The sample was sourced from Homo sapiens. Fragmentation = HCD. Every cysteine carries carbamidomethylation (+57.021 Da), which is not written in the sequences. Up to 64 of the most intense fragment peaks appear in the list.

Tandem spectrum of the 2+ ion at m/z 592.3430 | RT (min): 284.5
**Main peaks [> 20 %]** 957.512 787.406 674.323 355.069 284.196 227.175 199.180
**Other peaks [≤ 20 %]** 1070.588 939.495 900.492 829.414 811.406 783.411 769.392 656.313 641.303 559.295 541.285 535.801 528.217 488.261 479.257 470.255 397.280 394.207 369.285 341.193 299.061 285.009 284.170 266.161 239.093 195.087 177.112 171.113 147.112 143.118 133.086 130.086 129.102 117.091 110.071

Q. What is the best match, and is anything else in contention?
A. IIGLLDAFGHK - very strong

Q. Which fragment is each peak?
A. 110.071 (immonium H) | 129.102 (y1-H2O) | 130.086 (y1-NH3) | 143.118 (int IG-CO) | 147.112 (y1) | 171.113 (int IG) | 195.087 (int GH) | 199.180 (a2) | 227.175 (b2) | 266.161 (y2-H2O) | 284.170 (y2) | 284.196 (b3) | 341.193 (y3) | 369.285 (a4) | 394.207 (y7^2) | 397.280 (b4) | 470.255 (y9-H2O^2) | 479.257 (y9^2) | 488.261 (y4) | 535.801 (y10^2) | 559.295 (y5) | 656.313 (y6-H2O) | 674.323 (y6) | 769.392 (y7-H2O) | 787.406 (y7) | 900.492 (y8) | 939.495 (y9-H2O) | 957.512 (y9) | 1070.588 (y10)